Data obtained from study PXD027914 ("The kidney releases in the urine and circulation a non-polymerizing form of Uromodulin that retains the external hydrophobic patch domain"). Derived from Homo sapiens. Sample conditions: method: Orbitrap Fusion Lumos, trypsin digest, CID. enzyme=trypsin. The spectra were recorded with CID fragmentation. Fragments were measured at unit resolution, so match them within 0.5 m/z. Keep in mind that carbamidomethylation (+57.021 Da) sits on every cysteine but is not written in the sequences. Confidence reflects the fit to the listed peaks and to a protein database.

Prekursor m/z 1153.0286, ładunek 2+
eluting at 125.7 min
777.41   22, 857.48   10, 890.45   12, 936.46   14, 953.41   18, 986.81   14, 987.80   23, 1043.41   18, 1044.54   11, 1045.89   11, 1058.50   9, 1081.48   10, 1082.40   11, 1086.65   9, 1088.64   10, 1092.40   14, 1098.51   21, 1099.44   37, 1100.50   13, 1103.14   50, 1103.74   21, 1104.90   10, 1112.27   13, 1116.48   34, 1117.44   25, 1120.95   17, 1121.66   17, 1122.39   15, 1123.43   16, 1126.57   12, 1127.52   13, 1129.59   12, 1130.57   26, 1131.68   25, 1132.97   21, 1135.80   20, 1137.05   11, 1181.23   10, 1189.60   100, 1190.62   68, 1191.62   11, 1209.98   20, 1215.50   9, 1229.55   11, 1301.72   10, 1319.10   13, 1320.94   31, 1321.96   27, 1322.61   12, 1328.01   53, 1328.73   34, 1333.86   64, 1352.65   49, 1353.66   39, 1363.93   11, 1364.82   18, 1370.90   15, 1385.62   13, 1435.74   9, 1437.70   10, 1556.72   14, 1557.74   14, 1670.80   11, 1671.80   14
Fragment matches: 777.41 is y6 | 890.45 is y7 | 936.46 is b8-NH3 | 953.41 is b8 | 1092.40 is y9 | 1098.51 is b9-H2O | 1099.44 is b9-NH3 | 1100.50 is b9-NH3 isotope | 1116.48 is b9 | 1117.44 is b9 isotope | 1189.60 is y10 | 1190.62 is y10 isotope | 1352.65 is y11 | 1353.66 is y11 isotope | 1556.72 is y13 | 1557.74 is y13 isotope | 1670.80 is y14 | 1671.80 is y14 isotope
Peptide: LTCM(+15.99)INGFYPSDISVEWEK (fairly confident, 90%)
PTMs: oxidation on M4; Molecular formula: C103H153N23O33S2; Precursor error: -0.7 ppm; Share of listed intensity explained: 39%; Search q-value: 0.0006; Peptide ends: one end was not made by the enzyme; Order taken from the database: L1-I5, G7-F8, S11-D12, S14-K19